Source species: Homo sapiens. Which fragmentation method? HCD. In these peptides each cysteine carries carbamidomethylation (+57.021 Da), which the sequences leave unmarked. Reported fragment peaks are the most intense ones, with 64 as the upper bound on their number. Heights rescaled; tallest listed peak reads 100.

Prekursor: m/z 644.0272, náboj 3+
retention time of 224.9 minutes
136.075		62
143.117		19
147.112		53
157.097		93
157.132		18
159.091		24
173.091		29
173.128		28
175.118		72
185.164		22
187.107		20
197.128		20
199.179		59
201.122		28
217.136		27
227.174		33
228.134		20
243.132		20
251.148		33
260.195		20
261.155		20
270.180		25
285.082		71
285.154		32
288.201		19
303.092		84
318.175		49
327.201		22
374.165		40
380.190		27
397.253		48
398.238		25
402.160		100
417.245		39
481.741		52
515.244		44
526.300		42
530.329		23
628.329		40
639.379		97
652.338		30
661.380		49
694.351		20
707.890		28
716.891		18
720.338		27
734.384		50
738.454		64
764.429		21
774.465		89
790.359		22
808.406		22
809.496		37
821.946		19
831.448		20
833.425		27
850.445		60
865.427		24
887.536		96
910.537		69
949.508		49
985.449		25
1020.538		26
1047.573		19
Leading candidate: (+43.01)-LIDLHTNVATAVLEHIK
Assignment confidence: near certain
Lower-ranked matches: none
Modified residues: carbamylation on the N-terminus | Mass error: -4.4 ppm | Share of listed intensity explained: 36% | Bonds covered: 14 of 16 | Protein match: Sec1 family domain-containing protein 1 (SCFD1, Q8WVM8) | Residues: 398-414
Peaks accounted for:
136.075		62 <?>
143.117		19 <?>
147.112		53 <y1>
157.097		93 <b1>
157.132		18 <?>
159.091		24 <?>
173.091		29 <?>
173.128		28 <?>
175.118		72 <?>
185.164		22 <?>
187.107		20 <?>
197.128		20 <?>
199.179		59 <?>
201.122		28 <?>
217.136		27 <?>
227.174		33 <?>
228.134		20 <?>
243.132		20 <?>
251.148		33 <?>
260.195		20 <y2>
261.155		20 <?>
270.180		25 <b2>
285.082		71 <?>
285.154		32 <int. NVA>
288.201		19 <?>
303.092		84 <?>
318.175		49 <b5^2>
327.201		22 <?>
374.165		40 <?>
380.190		27 <int. LEH>
397.253		48 <y3>
398.238		25 <?>
402.160		100 <?>
417.245		39 <?>
481.741		52 <?>
515.244		44 <?>
526.300		42 <y4>
530.329		23 <?>
628.329		40 <?>
639.379		97 <y5>
652.338		30 <?>
661.380		49 <?>
694.351		20 <?>
707.890		28 <y13-18^2>
716.891		18 <y13^2>
720.338		27 <?>
734.384		50 <?>
738.454		64 <y6>
764.429		21 <y14-18^2>
774.465		89 <?>
790.359		22 <?>
808.406		22 <?>
809.496		37 <y7>
821.946		19 <y15-18^2>
831.448		20 <?>
833.425		27 <b7-17>
850.445		60 <b7>
865.427		24 <?>
887.536		96 <?>
910.537		69 <y8>
949.508		49 <b8>
985.449		25 <?>
1020.538		26 <b9>
1047.573		19 <?>